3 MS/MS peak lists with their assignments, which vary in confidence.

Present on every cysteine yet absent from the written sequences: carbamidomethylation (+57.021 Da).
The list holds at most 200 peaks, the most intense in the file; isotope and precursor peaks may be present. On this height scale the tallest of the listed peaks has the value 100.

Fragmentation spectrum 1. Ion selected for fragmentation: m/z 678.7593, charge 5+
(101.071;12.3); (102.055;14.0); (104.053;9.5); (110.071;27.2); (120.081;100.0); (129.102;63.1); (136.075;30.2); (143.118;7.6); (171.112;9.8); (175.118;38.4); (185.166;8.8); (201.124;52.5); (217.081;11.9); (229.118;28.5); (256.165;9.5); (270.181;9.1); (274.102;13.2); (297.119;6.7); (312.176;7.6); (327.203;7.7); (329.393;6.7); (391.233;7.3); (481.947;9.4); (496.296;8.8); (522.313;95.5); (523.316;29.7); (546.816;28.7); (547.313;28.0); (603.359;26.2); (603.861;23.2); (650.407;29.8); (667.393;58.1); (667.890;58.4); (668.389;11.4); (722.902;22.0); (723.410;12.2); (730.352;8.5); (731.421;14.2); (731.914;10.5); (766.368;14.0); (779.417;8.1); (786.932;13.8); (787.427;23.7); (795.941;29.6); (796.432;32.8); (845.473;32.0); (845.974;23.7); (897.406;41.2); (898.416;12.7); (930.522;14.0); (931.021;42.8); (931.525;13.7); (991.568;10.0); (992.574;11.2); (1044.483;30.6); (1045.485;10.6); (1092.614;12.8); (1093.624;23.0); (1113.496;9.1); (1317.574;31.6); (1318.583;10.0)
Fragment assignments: 175.12 is y1; 796.43 is y16^2; 110.07 is imm H; 787.43 is y16-H2O^2; 731.42 is y6; 101.07 is a1; 104.05 is imm M; 312.18 is y2
Candidates:
* QGPGPGGPKGGKMPGGPKPGGGPGLSTPGGHPKPPHR via the M+2 peak, tentative

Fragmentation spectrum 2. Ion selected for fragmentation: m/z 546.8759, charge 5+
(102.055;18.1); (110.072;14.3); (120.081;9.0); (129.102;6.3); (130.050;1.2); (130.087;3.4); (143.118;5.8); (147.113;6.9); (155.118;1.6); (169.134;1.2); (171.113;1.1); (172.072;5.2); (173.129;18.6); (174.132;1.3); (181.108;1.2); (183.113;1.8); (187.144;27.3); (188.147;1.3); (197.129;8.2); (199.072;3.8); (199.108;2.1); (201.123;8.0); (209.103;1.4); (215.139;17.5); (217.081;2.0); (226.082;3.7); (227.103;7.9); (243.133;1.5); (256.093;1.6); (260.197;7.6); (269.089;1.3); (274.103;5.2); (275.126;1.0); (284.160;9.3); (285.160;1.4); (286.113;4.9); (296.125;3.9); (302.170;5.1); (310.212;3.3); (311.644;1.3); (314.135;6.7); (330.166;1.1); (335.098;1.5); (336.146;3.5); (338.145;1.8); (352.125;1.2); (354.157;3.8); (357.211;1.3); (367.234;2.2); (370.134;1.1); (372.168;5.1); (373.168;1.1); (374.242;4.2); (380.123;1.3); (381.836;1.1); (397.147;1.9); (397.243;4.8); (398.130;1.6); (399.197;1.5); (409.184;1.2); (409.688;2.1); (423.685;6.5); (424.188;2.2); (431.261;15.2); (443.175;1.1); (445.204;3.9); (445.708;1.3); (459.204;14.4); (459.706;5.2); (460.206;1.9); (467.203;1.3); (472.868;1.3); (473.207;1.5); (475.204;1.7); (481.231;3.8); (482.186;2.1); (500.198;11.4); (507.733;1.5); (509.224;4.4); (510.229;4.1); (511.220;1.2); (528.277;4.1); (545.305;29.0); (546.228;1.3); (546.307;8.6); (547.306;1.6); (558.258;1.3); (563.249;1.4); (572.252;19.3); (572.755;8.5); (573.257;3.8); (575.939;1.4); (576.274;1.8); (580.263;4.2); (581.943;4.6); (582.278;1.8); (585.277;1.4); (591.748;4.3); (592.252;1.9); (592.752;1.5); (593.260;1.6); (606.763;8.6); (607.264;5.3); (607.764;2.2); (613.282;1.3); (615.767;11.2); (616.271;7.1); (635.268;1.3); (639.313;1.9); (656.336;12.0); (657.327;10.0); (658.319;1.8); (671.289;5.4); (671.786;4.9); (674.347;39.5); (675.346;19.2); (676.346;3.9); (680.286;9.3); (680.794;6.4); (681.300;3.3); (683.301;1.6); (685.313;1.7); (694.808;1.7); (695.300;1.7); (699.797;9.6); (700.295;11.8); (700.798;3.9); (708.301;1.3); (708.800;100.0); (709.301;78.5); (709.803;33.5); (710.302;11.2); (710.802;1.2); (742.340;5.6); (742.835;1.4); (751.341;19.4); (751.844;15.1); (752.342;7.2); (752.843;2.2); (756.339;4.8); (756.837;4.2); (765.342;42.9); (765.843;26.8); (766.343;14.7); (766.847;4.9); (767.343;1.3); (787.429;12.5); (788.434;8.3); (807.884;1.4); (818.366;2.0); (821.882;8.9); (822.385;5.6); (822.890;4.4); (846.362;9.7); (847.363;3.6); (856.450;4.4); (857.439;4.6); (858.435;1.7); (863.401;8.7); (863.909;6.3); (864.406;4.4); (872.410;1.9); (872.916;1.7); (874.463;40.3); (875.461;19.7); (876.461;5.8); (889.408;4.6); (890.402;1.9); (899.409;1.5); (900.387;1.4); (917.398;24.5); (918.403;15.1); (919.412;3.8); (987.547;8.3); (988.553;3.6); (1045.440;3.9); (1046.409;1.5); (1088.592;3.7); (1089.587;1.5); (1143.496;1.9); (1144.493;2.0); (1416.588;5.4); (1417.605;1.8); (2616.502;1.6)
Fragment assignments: none
Candidates: no confident match

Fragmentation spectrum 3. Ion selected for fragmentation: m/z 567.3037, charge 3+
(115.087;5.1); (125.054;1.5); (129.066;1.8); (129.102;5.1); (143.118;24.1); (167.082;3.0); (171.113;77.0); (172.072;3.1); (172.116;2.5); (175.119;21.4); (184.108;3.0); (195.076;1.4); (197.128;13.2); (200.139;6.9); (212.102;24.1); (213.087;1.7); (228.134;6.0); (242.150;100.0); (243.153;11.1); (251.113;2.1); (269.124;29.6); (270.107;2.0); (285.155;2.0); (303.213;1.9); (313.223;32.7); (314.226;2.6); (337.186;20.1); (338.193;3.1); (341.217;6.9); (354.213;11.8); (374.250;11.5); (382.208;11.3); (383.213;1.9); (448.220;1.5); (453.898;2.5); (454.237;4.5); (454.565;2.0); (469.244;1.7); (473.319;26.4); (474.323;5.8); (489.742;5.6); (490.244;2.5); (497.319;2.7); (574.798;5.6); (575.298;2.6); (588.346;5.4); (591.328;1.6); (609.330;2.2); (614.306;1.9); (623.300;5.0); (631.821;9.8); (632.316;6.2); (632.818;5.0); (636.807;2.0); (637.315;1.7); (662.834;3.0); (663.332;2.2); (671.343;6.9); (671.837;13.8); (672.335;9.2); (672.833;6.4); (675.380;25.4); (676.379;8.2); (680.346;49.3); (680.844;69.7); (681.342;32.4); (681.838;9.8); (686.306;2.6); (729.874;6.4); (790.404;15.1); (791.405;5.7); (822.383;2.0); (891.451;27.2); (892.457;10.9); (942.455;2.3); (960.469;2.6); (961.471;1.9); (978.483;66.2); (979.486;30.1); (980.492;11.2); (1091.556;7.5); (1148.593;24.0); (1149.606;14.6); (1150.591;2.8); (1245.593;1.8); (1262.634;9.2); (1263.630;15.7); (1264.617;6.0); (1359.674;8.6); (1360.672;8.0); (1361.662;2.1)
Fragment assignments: 680.84 is y13^2 isotope; 680.35 is y13^2; 313.22 is a3; 681.34 is y13^2 2nd isotope; 269.12 is internal-PNG; 1148.59 is y11; 1149.61 is y11 isotope; 671.84 is y13-NH3^2; 382.21 is internal-IPNG; 631.82 is y12^2; 681.84 is y13^2 3rd isotope; 1262.63 is y12; 672.34 is y13-NH3^2 isotope; 1359.67 is y13; 1360.67 is y13 isotope; 1091.56 is y10; 200.14 is a2; 671.34 is y13-H2O^2; 341.22 is b3; 672.83 is y13-NH3^2 2nd isotope; 228.13 is b2; 574.80 is y11^2; 129.10 is y1-H2O; 623.30 is y12-NH3^2; 314.23 is a3 isotope; 575.30 is y11^2 isotope; 453.90 is y13^3; 609.33 is b6; 383.21 is internal-IPNG isotope; 1245.59 is y12-NH3; 591.33 is b6-H2O
Candidates:
* NLIPNGSSITVNQTNK, tentative

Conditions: The specimen is from Homo sapiens. Enzyme used for proteolysis: trypsin. Fragmentation by HCD; spectra measured on Q Exactive.